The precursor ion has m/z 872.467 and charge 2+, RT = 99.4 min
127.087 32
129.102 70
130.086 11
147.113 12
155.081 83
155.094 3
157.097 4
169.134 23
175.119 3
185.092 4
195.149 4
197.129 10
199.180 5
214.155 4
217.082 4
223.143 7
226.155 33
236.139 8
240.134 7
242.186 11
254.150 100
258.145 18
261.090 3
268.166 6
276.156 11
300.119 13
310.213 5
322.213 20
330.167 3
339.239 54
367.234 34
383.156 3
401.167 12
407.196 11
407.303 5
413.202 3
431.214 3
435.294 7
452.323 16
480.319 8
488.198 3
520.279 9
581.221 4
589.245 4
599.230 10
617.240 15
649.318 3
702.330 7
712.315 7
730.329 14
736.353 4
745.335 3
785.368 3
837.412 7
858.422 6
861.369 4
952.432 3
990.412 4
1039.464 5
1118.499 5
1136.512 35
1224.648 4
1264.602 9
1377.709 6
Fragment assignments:
b3 254.15
b2 155.08
y1-H2O 129.10
a4 339.24
y10 1136.51
b4 367.23
a3 226.16
a2 127.09
int(PV-CO) 169.13
y2-H2O 258.15
a5 452.32
int(PSDTSE) 617.24
int(PSD) 300.12
y1 147.11
int(PSDT) 401.17
y2 276.16
y1-NH3 130.09
y3 407.20
int(LK) 242.19
int(PV) 197.13
y4 520.28
y11 1264.60
b3-H2O 236.14
b5 480.32
y7 837.41
y9 1039.46
int(PVI) 310.21
y10-H2O 1118.50
int(PS) 185.09
int(DT) 217.08
b12 1224.65
y6 736.35
int(PS-CO) 157.10
int(TSEL) 431.21
y8 952.43
int(SEL) 330.17
int(PSDTS) 488.20
int(ME) 261.09
y5 649.32
Peptide call: GPVILKPSDTSELMEK [99%]
Mods: none | Calculated mass: 1742.9124 Da | Explained intensity: 83% | Cleavages seen: 14 of 15 | Source protein: Dynein gamma chain, flagellar outer arm (ODA2, Q39575) | Location: 1409-1424 | Taxon: Chlamydomonas reinhardtii | Measured neutral mass: 1742.919 Da | Residues the ladder does not order: G1-P2

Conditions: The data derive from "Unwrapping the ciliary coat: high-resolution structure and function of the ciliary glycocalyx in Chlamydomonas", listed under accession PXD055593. Species of origin: Chlamydomonas reinhardtii. The digesting enzyme was trypsin. Spectra from Q Exactive HF, fragmentation method HCD.